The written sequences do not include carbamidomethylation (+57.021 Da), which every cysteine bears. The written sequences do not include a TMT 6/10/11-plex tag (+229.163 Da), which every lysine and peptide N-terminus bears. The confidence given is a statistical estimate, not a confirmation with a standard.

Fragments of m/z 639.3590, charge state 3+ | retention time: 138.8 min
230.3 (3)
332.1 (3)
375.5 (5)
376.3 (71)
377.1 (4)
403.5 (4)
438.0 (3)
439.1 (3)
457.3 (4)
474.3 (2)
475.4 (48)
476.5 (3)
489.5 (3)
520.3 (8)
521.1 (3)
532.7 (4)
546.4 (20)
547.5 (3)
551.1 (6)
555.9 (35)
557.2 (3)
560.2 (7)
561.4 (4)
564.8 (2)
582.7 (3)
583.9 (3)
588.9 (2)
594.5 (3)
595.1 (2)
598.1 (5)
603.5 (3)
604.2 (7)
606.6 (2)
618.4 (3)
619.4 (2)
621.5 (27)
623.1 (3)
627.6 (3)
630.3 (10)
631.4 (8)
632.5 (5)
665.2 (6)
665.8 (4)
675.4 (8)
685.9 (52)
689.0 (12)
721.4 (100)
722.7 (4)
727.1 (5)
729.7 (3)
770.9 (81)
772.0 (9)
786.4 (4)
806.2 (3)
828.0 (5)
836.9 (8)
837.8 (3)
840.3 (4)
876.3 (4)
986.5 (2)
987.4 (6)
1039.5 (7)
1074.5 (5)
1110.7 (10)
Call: LYQIEYAMEAVK
Assignment confidence: 99%
Runners-up: none
Mods: only the fixed ones; Molecular formula: C83[13C]8H144N16[15N]2O24S; Precursor mass error: +1.1 ppm; From protein: Proteasome subunit alpha type (PAPYR_5725, A0ABQ8UI99); Neutral mass: 1915.055 Da; Stretches of unproven order: L1-Y6
Ion assignments: 721.4 [b10++], 770.9 [b11++], 376.3 [y1], 685.9 [b9++], 475.4 [y2], 555.9 [b7++], 621.5 [b8++], 546.4 [y3], 1110.7 [b7], 675.4 [y4], 1039.5 [b6], 377.1 [y1 isotope], 476.5 [y2 isotope], 547.5 [y3 isotope]

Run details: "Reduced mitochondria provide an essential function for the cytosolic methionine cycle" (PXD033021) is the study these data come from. The specimen is from Paratrimastix pyriformis. Experimental condition: material: cells; tmt channels: differential centrifugation subcellular fractions (LOPIT). Proteolysis was carried out with trypsin. Instrument: Orbitrap Fusion (fragmentation by CID). MS2 resolution: low (0.5 m/z tolerance).